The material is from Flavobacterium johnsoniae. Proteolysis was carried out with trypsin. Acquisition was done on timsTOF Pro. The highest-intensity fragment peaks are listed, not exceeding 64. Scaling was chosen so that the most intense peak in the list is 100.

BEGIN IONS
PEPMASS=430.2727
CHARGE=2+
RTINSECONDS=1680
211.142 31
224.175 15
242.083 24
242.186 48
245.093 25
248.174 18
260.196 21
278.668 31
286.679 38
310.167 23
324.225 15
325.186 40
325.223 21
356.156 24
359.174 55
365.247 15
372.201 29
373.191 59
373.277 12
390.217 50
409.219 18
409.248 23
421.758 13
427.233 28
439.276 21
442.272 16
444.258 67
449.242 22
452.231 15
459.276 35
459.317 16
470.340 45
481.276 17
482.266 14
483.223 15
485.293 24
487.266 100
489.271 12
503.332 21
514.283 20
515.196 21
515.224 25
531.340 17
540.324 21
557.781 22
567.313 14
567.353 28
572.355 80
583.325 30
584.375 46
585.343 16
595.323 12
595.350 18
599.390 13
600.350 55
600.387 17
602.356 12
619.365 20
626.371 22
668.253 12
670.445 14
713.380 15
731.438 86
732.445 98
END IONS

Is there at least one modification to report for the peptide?
Nope.

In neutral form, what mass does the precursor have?
858.531 Da, the result of (m/z minus 1.00728) times 2.

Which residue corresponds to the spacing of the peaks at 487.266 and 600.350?
A residue mass of 113.084, that of leucine or isoleucine (L/I), matches the observed gap of 113.084.

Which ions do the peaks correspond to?
242.186  y2-H2O
248.174  a2
260.196  y2
324.225  internal PIL
325.186  internal NPI
372.201  b3-H2O
373.191  b3-NH3
373.277  y3
390.217  b3
421.758  parent-NH3++
470.340  y4
487.266  b4
567.353  y5-NH3
572.355  a5
583.325  b5-NH3
584.375  y5
600.350  b5
731.438  y6

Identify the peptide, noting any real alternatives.
KFNPILK
Estimated confidence: fairly high, 90%

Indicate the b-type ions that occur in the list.
b3, b4 and b5.